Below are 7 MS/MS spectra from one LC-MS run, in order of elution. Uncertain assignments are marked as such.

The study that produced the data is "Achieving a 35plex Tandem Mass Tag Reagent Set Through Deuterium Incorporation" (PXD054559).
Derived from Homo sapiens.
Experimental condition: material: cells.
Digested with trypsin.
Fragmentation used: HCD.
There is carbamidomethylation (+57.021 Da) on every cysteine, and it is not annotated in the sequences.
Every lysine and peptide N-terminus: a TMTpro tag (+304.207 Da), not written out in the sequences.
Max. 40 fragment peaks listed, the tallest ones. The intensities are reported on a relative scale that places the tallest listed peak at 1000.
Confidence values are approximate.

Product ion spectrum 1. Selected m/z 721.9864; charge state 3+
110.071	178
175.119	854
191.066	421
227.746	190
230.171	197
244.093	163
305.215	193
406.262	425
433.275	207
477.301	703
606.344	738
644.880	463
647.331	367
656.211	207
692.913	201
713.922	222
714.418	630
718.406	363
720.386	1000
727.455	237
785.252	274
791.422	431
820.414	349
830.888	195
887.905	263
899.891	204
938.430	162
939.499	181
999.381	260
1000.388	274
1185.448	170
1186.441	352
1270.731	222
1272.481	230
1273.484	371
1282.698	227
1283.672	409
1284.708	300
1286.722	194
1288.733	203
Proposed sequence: TAENATSGETLEENEAGD plus a sodium ion in place of a proton (+21.982 Da), site not determined (high, 90%)
Annotation:
- y_2, 191.066
- y_3-H2O, 244.093
- tag ion, 305.215
- b_1, 406.262
- b_2, 477.301
- b_3, 606.344
- y_6, 656.211
- b_4, 720.386
- y_7, 785.252
- b_5, 791.422
- y_9, 999.381
- y_9 13C, 1000.388
- y_11, 1185.448
- y_12, 1272.481

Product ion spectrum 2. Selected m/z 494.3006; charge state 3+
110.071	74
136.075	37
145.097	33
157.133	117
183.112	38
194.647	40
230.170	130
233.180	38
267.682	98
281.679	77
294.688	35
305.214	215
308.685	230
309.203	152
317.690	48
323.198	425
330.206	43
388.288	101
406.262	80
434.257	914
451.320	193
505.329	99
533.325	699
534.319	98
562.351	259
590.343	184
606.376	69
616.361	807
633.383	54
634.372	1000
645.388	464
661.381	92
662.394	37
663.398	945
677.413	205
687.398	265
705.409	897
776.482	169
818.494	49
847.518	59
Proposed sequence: EVTAIET(-18.01)K (moderate, 80%); EVTAIE(-18.01)TK (very low, 5%)
Annotation (best match):
- y_2++, 267.682
- tag ion, 305.214
- y_3-H2O++, 323.198
- a_1, 406.262
- b_1, 434.257
- y_1, 451.320
- a_2, 505.329
- b_2, 533.325
- a_3, 606.376
- b_3-H2O, 616.361
- b_3, 634.372
- y_3-H2O, 645.388
- y_3, 663.398
- a_4, 677.413
- b_4-H2O, 687.398
- b_4, 705.409
- y_4, 776.482
- b_5, 818.494
- y_5, 847.518

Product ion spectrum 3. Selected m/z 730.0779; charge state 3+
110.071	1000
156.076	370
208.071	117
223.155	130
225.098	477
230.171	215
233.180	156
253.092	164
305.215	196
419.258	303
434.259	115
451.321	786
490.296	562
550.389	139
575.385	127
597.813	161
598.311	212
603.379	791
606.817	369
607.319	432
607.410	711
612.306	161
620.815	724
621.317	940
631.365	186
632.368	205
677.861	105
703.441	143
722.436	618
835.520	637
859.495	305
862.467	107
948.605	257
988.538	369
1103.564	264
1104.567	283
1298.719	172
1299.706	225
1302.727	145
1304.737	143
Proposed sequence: NALQQEN(+0.98)HIIDGVK (very high, 98%)
Annotation:
- H immonium, 110.071
- int. N(+0.98)H-CO, 225.098
- int. N(+0.98)H, 253.092
- tag ion, 305.215
- b_1, 419.258
- y_1, 451.321
- b_2, 490.296
- y_2, 550.389
- a_3, 575.385
- b_3, 603.379
- y_3, 607.410
- b_8-NH3++, 612.306
- b_8++, 620.815
- b_8++ 13C, 621.317
- y_4, 722.436
- y_5, 835.520
- b_5, 859.495
- y_6, 948.605
- b_6, 988.538
- b_7, 1103.564
- b_7 13C, 1104.567

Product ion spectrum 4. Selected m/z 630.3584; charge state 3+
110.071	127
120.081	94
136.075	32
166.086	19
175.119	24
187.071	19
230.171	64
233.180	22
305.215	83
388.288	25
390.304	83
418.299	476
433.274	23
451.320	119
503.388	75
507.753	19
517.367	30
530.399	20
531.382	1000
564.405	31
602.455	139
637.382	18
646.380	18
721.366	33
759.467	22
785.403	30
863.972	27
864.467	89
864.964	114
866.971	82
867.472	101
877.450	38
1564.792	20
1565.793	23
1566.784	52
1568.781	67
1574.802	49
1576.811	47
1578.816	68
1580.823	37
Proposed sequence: QHYRDYSALK (very low, 15%); QQIESEVANLK plus a sodium ion in place of a proton (+21.982 Da), site not determined (very low, 15%); AEGSEVAVVQRRAGR (very low, 10%)
Annotation (best match):
- H immonium, 110.071
- Y immonium, 136.075
- tag ion, 305.215
- b_1, 433.274
- y_1, 451.320
- y_2, 564.405

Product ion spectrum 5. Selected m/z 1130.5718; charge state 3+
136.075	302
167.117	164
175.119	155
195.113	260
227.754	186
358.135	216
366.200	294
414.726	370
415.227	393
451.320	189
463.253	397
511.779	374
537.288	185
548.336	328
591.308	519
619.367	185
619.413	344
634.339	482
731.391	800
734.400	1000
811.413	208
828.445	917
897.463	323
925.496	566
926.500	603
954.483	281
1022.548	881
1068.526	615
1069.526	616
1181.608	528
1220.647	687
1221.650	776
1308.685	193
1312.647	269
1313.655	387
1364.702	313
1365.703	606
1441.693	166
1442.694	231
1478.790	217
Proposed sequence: GSVADYGNLMENQDLLGSPTPPPPPPHQR with an M+1 precursor (very high, 98%)
Annotation:
- Y immonium, 136.075
- int. PP-CO, 167.117
- y_1, 175.119
- int. PP, 195.113
- int. NQD, 358.135
- y_6++, 366.200
- y_7++, 414.726
- y_7++ 13C, 415.227
- y_8++, 463.253
- y_9++, 511.779
- y_4, 537.288
- b_3, 548.336
- b_4, 619.367
- y_5, 634.339
- y_6, 731.391
- b_5, 734.400
- y_7-NH3, 811.413
- y_7, 828.445
- b_6, 897.463
- y_8, 925.496
- y_8 13C, 926.500
- b_7, 954.483
- y_9, 1022.548
- b_8, 1068.526
- b_8 13C, 1069.526
- b_9, 1181.608
- y_11, 1220.647
- y_11 13C, 1221.650
- b_10, 1312.647
- b_10 13C, 1313.655
- y_13, 1364.702
- y_13 13C, 1365.703
- b_11, 1441.693
- b_11 13C, 1442.694

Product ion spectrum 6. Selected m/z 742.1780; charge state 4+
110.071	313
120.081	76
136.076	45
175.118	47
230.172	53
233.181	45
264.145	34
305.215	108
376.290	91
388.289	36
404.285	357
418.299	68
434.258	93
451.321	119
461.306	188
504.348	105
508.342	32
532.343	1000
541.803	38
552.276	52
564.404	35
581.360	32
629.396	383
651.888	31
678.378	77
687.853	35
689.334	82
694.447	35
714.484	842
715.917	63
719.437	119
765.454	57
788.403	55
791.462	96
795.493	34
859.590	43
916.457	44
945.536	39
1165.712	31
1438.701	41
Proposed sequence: EPFLPGHYEVLDLKPNGK (very high, 99%)
Annotation:
- H immonium, 110.071
- F immonium, 120.081
- Y immonium, 136.076
- tag ion, 305.215
- b_1, 434.258
- y_1, 451.321
- y_2, 508.342
- b_7++, 541.803
- b_3, 678.378
- b_9++, 687.853
- y_4, 719.437
- b_4, 791.462
- b_6, 945.536

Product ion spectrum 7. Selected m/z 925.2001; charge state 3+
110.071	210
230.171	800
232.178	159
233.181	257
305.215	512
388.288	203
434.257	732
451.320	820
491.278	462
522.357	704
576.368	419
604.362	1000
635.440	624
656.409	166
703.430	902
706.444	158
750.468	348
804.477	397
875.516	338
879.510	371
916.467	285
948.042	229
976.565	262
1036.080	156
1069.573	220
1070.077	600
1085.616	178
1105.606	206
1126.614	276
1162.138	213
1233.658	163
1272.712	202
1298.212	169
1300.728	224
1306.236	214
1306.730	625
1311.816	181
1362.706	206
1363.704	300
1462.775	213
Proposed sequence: EGIVTATEQEVKEDIAK with an M+1 precursor (high, 85%)
Annotation:
- tag ion, 305.215
- b_1, 434.257
- y_1, 451.320
- b_2, 491.278
- y_2, 522.357
- a_3, 576.368
- b_3, 604.362
- y_3, 635.440
- y_6++, 656.409
- b_4, 703.430
- y_4, 750.468
- b_5, 804.477
- b_6, 875.516
- y_5, 879.510
- b_7, 976.565
- b_14++, 1069.573
- b_14++ 13C, 1070.077
- b_8, 1105.606
- b_9, 1233.658
- y_6, 1311.816
- b_10, 1362.706
- b_10 13C, 1363.704